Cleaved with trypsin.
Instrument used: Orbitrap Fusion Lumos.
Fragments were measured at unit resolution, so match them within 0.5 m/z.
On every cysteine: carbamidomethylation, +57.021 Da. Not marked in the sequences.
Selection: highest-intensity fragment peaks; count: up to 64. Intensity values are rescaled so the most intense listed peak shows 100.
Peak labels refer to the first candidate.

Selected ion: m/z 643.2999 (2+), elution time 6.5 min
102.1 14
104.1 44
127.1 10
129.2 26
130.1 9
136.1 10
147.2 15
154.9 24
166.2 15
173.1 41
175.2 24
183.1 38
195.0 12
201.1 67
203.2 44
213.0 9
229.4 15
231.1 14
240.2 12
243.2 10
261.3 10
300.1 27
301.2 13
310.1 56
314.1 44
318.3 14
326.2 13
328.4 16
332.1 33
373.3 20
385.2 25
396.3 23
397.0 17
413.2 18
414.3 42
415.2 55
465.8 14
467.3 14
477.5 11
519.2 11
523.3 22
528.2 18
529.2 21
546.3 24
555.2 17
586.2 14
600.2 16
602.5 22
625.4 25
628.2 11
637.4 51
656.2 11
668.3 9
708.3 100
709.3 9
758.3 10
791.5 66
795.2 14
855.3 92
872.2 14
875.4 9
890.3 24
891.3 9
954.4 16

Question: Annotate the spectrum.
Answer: 102.1 (a(1)), 104.1 (immonium M), 136.1 (immonium Y), 147.2 (y(1)), 173.1 (a(2)), 183.1 (b(2)-H2O), 201.1 (b(2)), 310.1 (y(2)), 314.1 (b(3)-H2O), 332.1 (b(3)), 413.2 (b(4)-H2O), 523.3 (y(4)), 637.4 (y(5)), 708.3 (y(6)), 709.3 (y(6) 13C), 855.3 (y(7)), 954.4 (y(8))

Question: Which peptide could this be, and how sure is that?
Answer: EAMVM(ox)ANNVYK
Confidence: very high, 99%

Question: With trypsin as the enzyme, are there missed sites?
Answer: None.

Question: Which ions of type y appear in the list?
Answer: y1, y2, y4, y5, y6, y7 and y8.